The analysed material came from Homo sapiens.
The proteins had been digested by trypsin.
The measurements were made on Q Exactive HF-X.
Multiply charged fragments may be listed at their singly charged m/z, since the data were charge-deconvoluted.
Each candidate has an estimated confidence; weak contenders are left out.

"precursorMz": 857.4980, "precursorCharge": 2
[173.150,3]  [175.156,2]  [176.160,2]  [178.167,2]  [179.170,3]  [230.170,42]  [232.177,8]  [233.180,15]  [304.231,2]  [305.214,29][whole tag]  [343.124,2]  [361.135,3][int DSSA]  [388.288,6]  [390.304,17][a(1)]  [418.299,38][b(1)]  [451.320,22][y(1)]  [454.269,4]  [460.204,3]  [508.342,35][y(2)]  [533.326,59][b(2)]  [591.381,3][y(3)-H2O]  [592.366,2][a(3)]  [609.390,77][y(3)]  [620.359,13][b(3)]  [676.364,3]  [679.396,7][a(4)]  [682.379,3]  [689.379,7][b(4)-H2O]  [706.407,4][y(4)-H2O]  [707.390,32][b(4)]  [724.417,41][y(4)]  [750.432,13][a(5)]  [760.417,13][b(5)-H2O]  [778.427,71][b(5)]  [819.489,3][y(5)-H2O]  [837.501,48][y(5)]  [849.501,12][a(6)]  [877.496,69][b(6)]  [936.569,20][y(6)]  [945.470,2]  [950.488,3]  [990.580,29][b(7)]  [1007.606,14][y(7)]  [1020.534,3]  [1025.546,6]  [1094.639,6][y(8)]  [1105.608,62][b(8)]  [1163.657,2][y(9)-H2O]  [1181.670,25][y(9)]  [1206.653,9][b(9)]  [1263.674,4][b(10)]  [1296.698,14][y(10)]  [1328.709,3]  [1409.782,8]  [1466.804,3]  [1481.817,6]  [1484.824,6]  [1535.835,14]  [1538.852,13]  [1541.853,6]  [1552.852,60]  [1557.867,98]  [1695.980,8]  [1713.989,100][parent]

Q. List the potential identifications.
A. [TMTpro]-LDSSAVLDTGK[TMTpro] [confident, 99%]

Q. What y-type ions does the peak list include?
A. y1, y2, y3, y4, y5, y6, y7, y8, y9 and y10.

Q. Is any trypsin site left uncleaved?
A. Zero missed sites.

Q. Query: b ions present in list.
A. b1, b2, b3, b4, b5, b6, b7, b8, b9 and b10.